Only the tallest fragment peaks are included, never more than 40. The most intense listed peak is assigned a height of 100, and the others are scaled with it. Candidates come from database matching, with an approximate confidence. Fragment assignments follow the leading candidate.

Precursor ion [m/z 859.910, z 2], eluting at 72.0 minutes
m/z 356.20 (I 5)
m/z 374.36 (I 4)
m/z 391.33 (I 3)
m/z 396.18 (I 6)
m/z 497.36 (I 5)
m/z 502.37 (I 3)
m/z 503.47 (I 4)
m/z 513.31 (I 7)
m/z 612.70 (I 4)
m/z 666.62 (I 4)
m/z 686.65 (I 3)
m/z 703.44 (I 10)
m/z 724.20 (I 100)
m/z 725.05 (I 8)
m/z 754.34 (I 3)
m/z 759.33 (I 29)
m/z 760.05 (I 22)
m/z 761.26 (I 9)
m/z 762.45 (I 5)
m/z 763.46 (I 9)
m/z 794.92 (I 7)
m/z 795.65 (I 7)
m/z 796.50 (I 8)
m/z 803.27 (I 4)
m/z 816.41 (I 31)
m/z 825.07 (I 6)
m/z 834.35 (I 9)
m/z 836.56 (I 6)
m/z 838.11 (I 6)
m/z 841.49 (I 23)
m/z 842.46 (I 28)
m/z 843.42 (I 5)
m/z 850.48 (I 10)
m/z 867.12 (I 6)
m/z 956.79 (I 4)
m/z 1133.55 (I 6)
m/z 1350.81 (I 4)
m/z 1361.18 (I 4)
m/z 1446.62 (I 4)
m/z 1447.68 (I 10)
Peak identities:
y4: 502.37
y12(2+): 724.20
b7-H2O: 754.34
y13(2+): 760.05
y6: 763.46
y7-H2O: 816.41
y7: 834.35
y9: 1133.55
y11: 1350.81
y12: 1447.68
Best candidate: LSAPGC(+57.02)WLAC(+57.02)TSFSR(+6.02) [0.99]
Mods: carbamidomethylation on C6, carbamidomethylation on C10 and a heavy SILAC label on R15; Monoisotopic mass: 1717.8012 Da; Bonds covered: 7 of 14; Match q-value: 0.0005; Protein: Proteolipid protein 2 (Plp2, Q9R1Q7); Location: 7-21; Residues whose order the peaks leave open: L1-S2, G5-C6, W7-L8, C10-T11, S12-R15

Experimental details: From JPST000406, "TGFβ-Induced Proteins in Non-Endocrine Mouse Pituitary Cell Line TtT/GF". The analysed material came from Mus musculus. Sample details: strain: TtT/GF; material: cultured cells; silac mix: vehicle (light) and TGFβ (heavy); fraction: fraction 24. The peptides come from proteins digested with trypsin. MS used: LTQ Orbitrap. Fragment m/z values are accurate only to about 0.5.